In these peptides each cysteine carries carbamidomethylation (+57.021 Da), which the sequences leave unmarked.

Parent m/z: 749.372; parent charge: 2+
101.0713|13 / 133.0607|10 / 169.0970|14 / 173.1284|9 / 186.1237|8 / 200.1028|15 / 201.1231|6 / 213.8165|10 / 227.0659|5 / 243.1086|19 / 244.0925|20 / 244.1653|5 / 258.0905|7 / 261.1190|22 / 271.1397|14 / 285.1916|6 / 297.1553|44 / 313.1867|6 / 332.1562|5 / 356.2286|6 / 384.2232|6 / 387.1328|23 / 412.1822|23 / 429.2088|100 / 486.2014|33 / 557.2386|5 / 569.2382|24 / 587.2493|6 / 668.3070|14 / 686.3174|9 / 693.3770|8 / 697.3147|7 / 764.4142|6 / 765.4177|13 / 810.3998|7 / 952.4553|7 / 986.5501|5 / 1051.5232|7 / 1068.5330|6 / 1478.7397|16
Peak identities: 133.0607 is y1 +N, 261.1190 is y2 +Q, 332.1562 is y3 +A, 429.2088 is y4 +P, 200.1028 is b3 +AGA, 313.1867 is b4 +I, 384.2232 is b5 +A, 243.1086 is y2-H2O, 244.0925 is y2-NH3, 412.1822 is y4-NH3, 952.4553 is b10-H2O, 1051.5232 is b11-H2O, 101.0713 is a2, 285.1916 is a4, 356.2286 is a5, 169.0970 is internal-AP, 173.1284 is internal-VT-CO, 201.1231 is internal-VT, 258.0905 is internal-PC, 297.1553 is internal-PAQ, 387.1328 is internal-PCE, 486.2014 is internal-PCEV, 587.2493 is internal-PCEVT, 686.3174 is internal-PCEVTV
Top candidate: AGAIAPCEVTVPAQN (99%)
Modifications: only the fixed ones | Chemical formula: C63H104N18O22S | Theoretical neutral mass: 1496.7293 Da | Share of listed intensity explained: 73% | Backbone bonds with an ion: 7 of 14 | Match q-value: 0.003 | Precursor neutral mass: 1496.729 Da | Peptide ends: one end was not made by the enzyme | Residues whose order the peaks leave open: A1-A3, P6-V11

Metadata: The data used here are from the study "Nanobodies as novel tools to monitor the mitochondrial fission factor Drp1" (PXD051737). This one is from Homo sapiens. Conditions of this sample: strain: U2OS; material: cell lysate pull-down (bound fraction); extract: nanotrap immunoprecipitation. enzyme=trypsin. MS/MS acquired on Q Exactive HF. The software merged each recognised isotope cluster into one peak at charge 1.